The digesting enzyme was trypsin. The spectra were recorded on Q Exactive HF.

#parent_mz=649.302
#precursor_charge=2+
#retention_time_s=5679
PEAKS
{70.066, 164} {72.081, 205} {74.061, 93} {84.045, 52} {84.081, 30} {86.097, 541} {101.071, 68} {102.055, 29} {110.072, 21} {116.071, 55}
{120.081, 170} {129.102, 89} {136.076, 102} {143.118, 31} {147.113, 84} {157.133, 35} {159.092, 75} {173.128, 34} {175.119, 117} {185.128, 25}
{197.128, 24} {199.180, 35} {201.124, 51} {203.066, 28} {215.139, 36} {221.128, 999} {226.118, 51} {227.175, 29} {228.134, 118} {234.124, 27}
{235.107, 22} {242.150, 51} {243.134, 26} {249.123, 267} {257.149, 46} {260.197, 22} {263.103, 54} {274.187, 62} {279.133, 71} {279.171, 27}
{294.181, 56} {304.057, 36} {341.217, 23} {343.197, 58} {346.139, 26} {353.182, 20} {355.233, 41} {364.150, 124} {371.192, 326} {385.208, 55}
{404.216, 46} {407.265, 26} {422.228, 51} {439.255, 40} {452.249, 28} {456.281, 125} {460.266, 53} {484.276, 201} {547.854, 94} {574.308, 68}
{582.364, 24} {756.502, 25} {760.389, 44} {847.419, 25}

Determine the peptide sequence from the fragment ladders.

Given a precursor m/z of 649.302 and a charge of 2+, the neutral mass equals 1296.589 Da.

y ladder from the C-terminus, baseline water + proton = 19.018:
y1 175.119: +156.101 = R
y2 274.187: +99.068 = V
y3 460.266: +186.079 = W
y4 574.308: +114.042 = N
y5 760.389: +186.081 = W
y6 847.419: +87.030 = S
MH+ - last y ion: 450.18 = a stretch that the mass alone does not identify

Reading from the N-terminal end, the b series starts at a proton (1.007):
b2 249.123: +248.116 = a gap, perhaps F + T
b3 364.150: +115.027 = D

b 364.150 plus y 847.419 differs from the neutral mass plus two protons by 87.04 = S

These steps get as far as [248.116]DSSWNWVR, leaving the gaps open.

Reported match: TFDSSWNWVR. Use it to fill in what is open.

TF accounts for the 248.116 gap (calc. 248.116).
Peptide mass: 1296.589 Da (calculated).

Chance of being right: 0.99
Peak identities:
221.128  a2
249.123  b2
72.081  V immonium
120.081  F immonium
364.150  b3
175.119  y1
74.061  a1
159.092  W immonium
574.308  y4
274.187  y2
263.103  int. FD
460.266  y3
760.389  y5
203.066  int. DS
346.139  b3-H2O
847.419  y6
235.107  int. FD-CO